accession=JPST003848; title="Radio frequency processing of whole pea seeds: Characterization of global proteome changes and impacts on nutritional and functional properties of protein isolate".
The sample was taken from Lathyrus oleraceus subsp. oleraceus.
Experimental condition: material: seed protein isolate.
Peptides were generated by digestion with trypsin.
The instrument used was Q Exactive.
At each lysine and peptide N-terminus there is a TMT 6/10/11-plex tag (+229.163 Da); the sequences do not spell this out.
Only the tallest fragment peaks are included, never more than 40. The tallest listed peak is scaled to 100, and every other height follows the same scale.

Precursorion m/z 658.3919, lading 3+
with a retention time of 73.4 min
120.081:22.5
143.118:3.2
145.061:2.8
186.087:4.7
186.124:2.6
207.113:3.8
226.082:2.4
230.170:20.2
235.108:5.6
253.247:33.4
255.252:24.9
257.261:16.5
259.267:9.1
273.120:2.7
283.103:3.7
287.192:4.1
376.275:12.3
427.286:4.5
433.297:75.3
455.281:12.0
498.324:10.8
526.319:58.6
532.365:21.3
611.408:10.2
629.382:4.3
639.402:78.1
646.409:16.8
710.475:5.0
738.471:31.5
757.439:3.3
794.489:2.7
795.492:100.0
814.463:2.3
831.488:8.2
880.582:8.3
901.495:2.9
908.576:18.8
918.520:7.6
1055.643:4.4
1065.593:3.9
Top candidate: GPAALVGIFSGQNVGK
Confidence: 65%
Competing matches: GPAALVGLFSGQNVGK, probability 35%
These differ only by I and L, which have the same mass.
Observed mass: 1972.154 Da
Assigned peaks under the best match: 795.492 [b7]; 639.402 [b5]; 433.297 [y2]; 526.319 [b4]; 738.471 [b6]; 120.081 [Imm-F]; 532.365 [y3]; 230.170 [tag ion]; 908.576 [b8]; 646.409 [y4]; 376.275 [y1]; 455.281 [b3]; 498.324 [a4]; 611.408 [a5]; 880.582 [a8]; 831.488 [y6]; 918.520 [y7]; 235.108 [internal FS]; 710.475 [a6]; 186.087 [internal GQ]; 427.286 [a3]; 1055.643 [b9]; 629.382 [y4-NH3]; 287.192 [b1]; 1065.593 [y8]; 207.113 [internal FS-CO]; 757.439 [y5-NH3]; 901.495 [y7-NH3]; 145.061 [internal SG]; 273.120 [internal SGQ]; 814.463 [y6-NH3]